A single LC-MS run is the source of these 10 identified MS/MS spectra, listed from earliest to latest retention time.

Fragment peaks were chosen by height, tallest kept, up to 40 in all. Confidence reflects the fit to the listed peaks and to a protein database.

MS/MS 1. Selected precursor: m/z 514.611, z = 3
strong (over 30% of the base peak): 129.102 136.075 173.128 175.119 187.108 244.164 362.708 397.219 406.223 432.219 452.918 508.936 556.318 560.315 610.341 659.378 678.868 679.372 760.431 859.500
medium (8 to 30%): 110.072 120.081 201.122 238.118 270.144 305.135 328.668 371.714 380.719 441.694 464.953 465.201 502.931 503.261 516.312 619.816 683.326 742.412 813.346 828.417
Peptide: GQHGGFVVTVKQER
Chance of being right: 99%
Labelled peaks: 110.072 = imm H; 120.081 = imm F; 173.128 = int VT-CO; 175.119 = y1; 201.122 = int VT; 305.135 = b3-H2O; 371.714 = y6-H2O++; 380.719 = y6++; 432.219 = y3; 452.918 = y12+++; 508.936 = prec-NH3+++; 560.315 = y4; 610.341 = y11++; 659.378 = y5; 678.868 = y12++; 679.372 = y12++ isotope; 683.326 = b7; 760.431 = y6; 859.500 = y7

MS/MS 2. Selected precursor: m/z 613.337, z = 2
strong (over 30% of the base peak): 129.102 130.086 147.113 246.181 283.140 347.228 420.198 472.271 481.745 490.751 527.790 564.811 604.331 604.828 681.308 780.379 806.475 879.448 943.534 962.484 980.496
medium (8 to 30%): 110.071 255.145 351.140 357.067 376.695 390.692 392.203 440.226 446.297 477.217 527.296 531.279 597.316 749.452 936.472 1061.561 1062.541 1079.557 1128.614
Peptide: PGQHGGFVVTVK
Chance of being right: 99%
Labelled peaks: 110.071 = imm H; 129.102 = y1-H2O; 130.086 = y1-NH3; 147.113 = y1; 246.181 = y2; 255.145 = a3; 283.140 = b3; 347.228 = y3; 390.692 = b8++; 392.203 = a4; 420.198 = b4; 440.226 = b9++; 446.297 = y4; 472.271 = y9++; 477.217 = b5; 481.745 = b10-H2O++; 490.751 = b10++; 527.296 = y10-H2O++; 527.790 = y10-NH3++; 531.279 = b11-H2O++; 564.811 = y11++; 604.331 = prec-H2O++; 604.828 = prec-NH3++; 681.308 = b7; 749.452 = y7; 780.379 = b8; 806.475 = y8; 879.448 = b9; 943.534 = y9; 962.484 = b10-H2O; 980.496 = b10; 1061.561 = b11-H2O; 1062.541 = b11-NH3; 1079.557 = b11; 1128.614 = y11

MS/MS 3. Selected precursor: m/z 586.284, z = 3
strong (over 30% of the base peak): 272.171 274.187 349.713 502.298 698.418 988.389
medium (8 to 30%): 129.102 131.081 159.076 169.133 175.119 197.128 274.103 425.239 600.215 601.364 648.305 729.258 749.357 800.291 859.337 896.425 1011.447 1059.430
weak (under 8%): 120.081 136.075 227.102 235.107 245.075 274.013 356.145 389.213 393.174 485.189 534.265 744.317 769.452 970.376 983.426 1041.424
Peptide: KMPEEEDEAPVLDVR
Chance of being right: 99%
Labelled peaks: 169.133 = int PV-CO; 175.119 = y1; 197.128 = int PV; 227.102 = int PE; 235.107 = b4-NH3++; 245.075 = int ED; 274.187 = y2; 349.713 = y6++; 356.145 = int PEE; 389.213 = y3; 425.239 = int PVLD; 485.189 = int PEEE; 502.298 = y4; 600.215 = int PEEED; 601.364 = y5; 698.418 = y6; 729.258 = int PEEEDE; 744.317 = b6; 749.357 = y13++; 769.452 = y7; 859.337 = b7; 970.376 = b8-H2O; 988.389 = b8; 1041.424 = b9-H2O; 1059.430 = b9

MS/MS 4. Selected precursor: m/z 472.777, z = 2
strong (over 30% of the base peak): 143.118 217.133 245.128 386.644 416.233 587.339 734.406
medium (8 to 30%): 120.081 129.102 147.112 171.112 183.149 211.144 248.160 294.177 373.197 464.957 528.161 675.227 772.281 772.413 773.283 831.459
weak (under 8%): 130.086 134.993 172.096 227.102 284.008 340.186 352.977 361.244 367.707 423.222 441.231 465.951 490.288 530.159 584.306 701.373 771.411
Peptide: LPFPEITK
Chance of being right: 99%
Labelled peaks: 120.081 = imm F; 129.102 = y1-H2O; 130.086 = y1-NH3; 147.112 = y1; 183.149 = a2; 211.144 = b2; 217.133 = int PF-CO; 227.102 = int PE; 245.128 = int PF; 248.160 = y2; 340.186 = int PEI; 361.244 = y3; 367.707 = y6++; 416.233 = y7++; 441.231 = int PEIT; 490.288 = y4; 584.306 = b5; 587.339 = y5; 734.406 = y6; 831.459 = y7

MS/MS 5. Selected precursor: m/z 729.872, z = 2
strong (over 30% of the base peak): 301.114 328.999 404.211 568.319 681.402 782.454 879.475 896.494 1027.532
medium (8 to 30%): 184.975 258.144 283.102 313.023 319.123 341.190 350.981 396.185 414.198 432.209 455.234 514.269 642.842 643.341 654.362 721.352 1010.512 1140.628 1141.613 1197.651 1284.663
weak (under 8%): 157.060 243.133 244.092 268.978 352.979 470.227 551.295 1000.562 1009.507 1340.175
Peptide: SSSGLMNTLLNGHK
Chance of being right: 99%
Labelled peaks: 157.060 = b2-H2O; 244.092 = b3-H2O; 258.144 = int SGL; 301.114 = b4-H2O; 319.123 = b4; 341.190 = y3; 404.211 = a5; 414.198 = b5-H2O; 432.209 = b5; 455.234 = y4; 514.269 = y9++; 551.295 = y5-NH3; 568.319 = y5; 642.842 = y12++; 681.402 = y6; 721.352 = prec-NH3++; 782.454 = y7; 879.475 = y8-NH3; 896.494 = y8; 1009.507 = y9-H2O; 1010.512 = y9-NH3; 1027.532 = y9; 1140.628 = y10; 1197.651 = y11; 1284.663 = y12

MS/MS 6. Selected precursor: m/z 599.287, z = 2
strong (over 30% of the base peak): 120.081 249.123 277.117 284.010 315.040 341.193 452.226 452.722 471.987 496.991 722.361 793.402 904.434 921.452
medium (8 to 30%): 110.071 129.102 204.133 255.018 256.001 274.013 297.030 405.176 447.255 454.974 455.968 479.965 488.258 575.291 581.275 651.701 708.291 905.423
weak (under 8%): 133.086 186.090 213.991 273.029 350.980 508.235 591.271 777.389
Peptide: FEQAFSFHGK
Chance of being right: 99%
Labelled peaks: 110.071 = imm H; 120.081 = imm F; 129.102 = y1-H2O; 204.133 = y2; 249.123 = a2; 277.117 = b2; 341.193 = y3; 405.176 = b3; 452.226 = y8-H2O++; 452.722 = y8-NH3++; 488.258 = y4; 575.291 = y5; 722.361 = y6; 793.402 = y7; 904.434 = y8-NH3; 921.452 = y8

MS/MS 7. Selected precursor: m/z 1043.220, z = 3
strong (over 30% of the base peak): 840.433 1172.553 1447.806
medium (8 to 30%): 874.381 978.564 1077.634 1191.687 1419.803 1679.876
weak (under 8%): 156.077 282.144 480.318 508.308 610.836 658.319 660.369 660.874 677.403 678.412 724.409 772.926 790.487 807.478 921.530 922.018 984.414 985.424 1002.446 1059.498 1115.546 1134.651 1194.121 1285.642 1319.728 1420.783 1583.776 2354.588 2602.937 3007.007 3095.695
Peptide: LNPRPVLSTVGGQQPPSLIGIQTDSQSSLH picked at isotope +1
Chance of being right: 90%
Labelled peaks: 156.077 = y1; 282.144 = int PPS; 658.319 = y6; 660.369 = b13++; 660.874 = b13++ isotope; 677.403 = b6; 678.412 = b6 isotope; 724.409 = b14++; 772.926 = b15++; 790.487 = b7; 840.433 = y16++; 874.381 = y8; 921.530 = b18++; 978.564 = b9; 985.424 = y9-NH3; 1002.446 = y9; 1077.634 = b10; 1115.546 = y10; 1134.651 = b11; 1172.553 = y11; 1191.687 = b12; 1285.642 = y12; 1319.728 = b13; 1419.803 = a14; 1447.806 = b14; 1679.876 = y16

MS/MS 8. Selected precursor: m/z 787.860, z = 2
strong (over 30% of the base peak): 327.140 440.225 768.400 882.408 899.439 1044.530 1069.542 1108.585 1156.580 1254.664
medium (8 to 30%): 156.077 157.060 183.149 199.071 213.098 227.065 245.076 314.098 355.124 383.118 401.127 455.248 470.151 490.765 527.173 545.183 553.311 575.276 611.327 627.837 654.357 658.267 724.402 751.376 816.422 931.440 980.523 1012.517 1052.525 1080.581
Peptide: EDSSSGLMNTLLNGH
Chance of being right: 99%
Labelled peaks: 156.077 = y1; 213.098 = y2; 227.065 = b2-H2O; 245.076 = b2; 314.098 = b3-H2O; 327.140 = y3; 401.127 = b4-H2O; 440.225 = y4; 545.183 = b6-H2O; 553.311 = y5; 654.357 = y6; 658.267 = b7-H2O; 751.376 = y7-NH3; 768.400 = y7; 882.408 = y8-NH3; 899.439 = y8; 1012.517 = y9; 1052.525 = y10-NH3; 1069.542 = y10; 1156.580 = y11

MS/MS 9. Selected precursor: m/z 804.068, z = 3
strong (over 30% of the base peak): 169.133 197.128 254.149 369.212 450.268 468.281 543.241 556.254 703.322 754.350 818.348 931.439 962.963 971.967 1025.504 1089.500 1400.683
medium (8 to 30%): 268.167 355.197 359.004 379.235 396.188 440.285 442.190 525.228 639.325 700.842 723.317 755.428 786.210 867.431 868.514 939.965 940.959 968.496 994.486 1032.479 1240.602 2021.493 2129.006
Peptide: ASLPVPGTGETPTLGTLDFYM(+15.99)AR
Chance of being right: 90%
Labelled peaks: 169.133 = int PV-CO; 197.128 = int PV; 254.149 = b3-H2O; 355.197 = int VPGT; 369.212 = b4; 440.285 = a5; 442.190 = int PGTGE; 450.268 = b5-H2O; 468.281 = b5; 543.241 = int PGTGET; 556.254 = y4; 639.325 = y5-CH4SO; 700.842 = y12++; 703.322 = y5; 754.350 = y6-CH4SO; 818.348 = y6; 867.431 = y7-CH4SO; 931.439 = y7; 939.965 = y18-CH4SO++; 962.963 = y18-H2O++; 971.967 = y18++; 1025.504 = y9-CH4SO; 1032.479 = y8; 1089.500 = y9; 1400.683 = y12

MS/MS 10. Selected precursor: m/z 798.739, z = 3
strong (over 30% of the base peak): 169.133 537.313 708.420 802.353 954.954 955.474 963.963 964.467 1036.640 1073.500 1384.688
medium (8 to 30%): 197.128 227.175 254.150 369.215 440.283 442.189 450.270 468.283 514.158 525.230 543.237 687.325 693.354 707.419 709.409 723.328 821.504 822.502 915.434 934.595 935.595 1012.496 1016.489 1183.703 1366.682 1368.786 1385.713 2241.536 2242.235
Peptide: ASLPVPGTGETPTLGTLDFYMAR
Chance of being right: 90%
Labelled peaks: 254.150 = b3-H2O; 369.215 = b4; 440.283 = a5; 442.189 = int PGTGE; 450.270 = b5-H2O; 468.283 = b5; 543.237 = int PGTGET; 687.325 = y5; 802.353 = y6; 915.434 = y7; 954.954 = y18-H2O++; 963.963 = y18++; 964.467 = y18++ isotope; 1016.489 = y8; 1073.500 = y9; 1366.682 = y12-H2O; 1384.688 = y12

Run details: Sample species: Homo sapiens. Fragmentation by HCD.